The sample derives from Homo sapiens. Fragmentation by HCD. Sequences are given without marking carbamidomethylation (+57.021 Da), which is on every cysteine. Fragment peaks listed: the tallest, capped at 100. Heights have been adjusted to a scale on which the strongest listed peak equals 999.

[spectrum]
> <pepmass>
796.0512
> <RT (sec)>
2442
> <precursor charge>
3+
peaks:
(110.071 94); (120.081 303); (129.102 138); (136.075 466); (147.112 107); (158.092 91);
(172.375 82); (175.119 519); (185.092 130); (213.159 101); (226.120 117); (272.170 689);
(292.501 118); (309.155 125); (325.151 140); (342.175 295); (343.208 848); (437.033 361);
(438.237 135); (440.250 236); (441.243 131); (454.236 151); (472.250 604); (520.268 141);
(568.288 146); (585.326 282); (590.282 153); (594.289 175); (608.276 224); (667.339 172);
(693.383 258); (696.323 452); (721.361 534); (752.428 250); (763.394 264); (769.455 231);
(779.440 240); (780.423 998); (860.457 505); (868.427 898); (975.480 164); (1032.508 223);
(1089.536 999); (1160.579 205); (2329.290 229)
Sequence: SGHPTQIFPSSSAGGDFQLEAPR - 99%
Modifications: none; Calculated monoisotopic mass: 2385.1349 Da; Error: -1.3 ppm; Cleavages seen: 13 of 22; Source protein: Zinc finger protein 169 (ZNF169, Q14929); Residues: 113-135; Species: Homo sapiens; Order not fixed by the main ion series: S1-Q6, P9-S12, F17-Q18
Peak identities:
110.071,immonium H
120.081,immonium F
158.092,y1-NH3
175.119,y1
185.092,int. PS
272.170,y2
343.208,y3
440.250,int. PTQI
454.236,y4-H2O
472.250,y4
585.326,y5
608.276,b6
721.361,b7
860.457,y7
868.427,b8
975.480,y8
1032.508,y9
1089.536,y10
1160.579,y11